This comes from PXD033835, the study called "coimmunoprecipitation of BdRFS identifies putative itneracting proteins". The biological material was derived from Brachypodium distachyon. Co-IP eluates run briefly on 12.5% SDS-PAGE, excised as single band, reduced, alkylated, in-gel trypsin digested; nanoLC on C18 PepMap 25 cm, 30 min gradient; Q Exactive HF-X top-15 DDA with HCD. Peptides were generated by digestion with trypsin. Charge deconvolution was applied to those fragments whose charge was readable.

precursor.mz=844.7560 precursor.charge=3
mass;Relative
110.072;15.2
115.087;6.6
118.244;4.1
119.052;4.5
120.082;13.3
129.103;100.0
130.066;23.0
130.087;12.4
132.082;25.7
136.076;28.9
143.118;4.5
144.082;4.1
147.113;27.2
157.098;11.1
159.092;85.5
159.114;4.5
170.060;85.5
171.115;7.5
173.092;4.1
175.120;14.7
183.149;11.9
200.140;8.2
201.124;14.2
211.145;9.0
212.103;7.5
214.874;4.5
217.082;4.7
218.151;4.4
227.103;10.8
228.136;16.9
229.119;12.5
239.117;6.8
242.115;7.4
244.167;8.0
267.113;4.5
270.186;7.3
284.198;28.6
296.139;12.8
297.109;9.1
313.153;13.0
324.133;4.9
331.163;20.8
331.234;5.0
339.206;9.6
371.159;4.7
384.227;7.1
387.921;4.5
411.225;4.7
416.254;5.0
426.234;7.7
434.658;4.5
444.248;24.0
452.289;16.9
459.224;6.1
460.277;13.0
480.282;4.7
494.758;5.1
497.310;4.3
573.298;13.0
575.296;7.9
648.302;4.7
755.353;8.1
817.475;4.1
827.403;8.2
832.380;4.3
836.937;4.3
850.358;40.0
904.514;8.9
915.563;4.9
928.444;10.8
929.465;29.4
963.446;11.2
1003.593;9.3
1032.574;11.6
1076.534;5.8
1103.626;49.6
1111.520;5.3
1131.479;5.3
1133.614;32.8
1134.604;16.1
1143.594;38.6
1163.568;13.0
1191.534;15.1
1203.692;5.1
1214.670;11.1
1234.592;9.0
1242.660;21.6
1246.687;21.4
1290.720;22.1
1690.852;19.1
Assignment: GVLNIVHGTHDVVNNIC[Carbamidomethyl]DDEAIK - very high, 98%
Molecular formula: C107H174N32O37S
Calculated mass: 2531.2438 Da
Intensity explained: 26%
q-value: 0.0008
Source protein: methylmalonate-semialdehyde dehydrogenase (CoA acylating) (LOC100822363, I1H2X6)
Organism: Brachypodium distachyon
Precursor neutral mass: 2531.246 Da
Order not shown by the fragments: G1-V2, L3-N4, V6-D11, C17-D19, A21-I22
Labelled peaks: 129.10 -> a2; 850.36 -> y7; 1143.59 -> b11; 147.11 -> y1; 1242.66 -> b12; 110.07 -> Imm-H; 1191.53 -> y10; 460.28 -> y4; 130.09 -> y1-NH3; 963.45 -> y8; 157.10 -> b2; 1214.67 -> a12; 384.23 -> b4; 331.23 -> y3; 480.28 -> b5-NH3; 497.31 -> b5